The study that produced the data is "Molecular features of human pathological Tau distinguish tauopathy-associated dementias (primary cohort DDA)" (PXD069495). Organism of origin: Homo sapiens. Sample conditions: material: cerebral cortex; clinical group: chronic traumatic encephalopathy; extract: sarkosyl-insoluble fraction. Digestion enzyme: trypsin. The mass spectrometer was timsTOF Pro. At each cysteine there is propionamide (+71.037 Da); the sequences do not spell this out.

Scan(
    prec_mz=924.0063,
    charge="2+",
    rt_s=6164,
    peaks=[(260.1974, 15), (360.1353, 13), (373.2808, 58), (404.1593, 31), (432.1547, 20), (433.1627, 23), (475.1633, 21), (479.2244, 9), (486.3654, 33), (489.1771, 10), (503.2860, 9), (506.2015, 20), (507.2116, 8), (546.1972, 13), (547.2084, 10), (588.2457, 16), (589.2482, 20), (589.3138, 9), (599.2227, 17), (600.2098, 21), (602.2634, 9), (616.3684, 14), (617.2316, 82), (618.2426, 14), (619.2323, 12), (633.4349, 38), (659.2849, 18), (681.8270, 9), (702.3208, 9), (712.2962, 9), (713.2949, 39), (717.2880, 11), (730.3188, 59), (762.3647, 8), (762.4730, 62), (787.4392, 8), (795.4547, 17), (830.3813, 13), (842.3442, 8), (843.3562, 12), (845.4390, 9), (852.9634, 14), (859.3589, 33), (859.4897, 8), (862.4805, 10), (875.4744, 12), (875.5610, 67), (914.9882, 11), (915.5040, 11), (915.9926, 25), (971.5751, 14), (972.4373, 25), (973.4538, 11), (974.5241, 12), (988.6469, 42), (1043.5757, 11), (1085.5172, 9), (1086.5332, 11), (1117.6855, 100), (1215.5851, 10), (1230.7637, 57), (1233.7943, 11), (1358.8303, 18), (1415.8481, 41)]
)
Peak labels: 260.1974 is y2, 360.1353 is internal CGQ, 373.2808 is y3, 404.1593 is a4, 432.1547 is b4, 475.1633 is internal DCGQ, 486.3654 is y4, 489.1771 is b5, 503.2860 is internal ILEF, 599.2227 is b6-H2O, 600.2098 is b6-NH3, 617.2316 is b6, 633.4349 is y5, 702.3208 is a7, 713.2949 is b7-NH3, 730.3188 is b7, 762.4730 is y6, 795.4547 is y13²⁺, 842.3442 is b8-NH3, 852.9634 is y14²⁺, 859.3589 is b8, 875.5610 is y7, 914.9882 is precursor-H2O²⁺, 972.4373 is b9, 988.6469 is y8, 1085.5172 is b10, 1117.6855 is y9, 1230.7637 is y10, 1358.8303 is y11, 1415.8481 is y12
Best hit: AADCGQLEILEFLLLK (99%)
Modified residues: only the fixed ones | Formula: C84H139N19O25S | Monoisotopic mass: 1845.9910 Da | Share of listed intensity explained: 70% | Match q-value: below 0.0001 | Specificity: one end was not made by the enzyme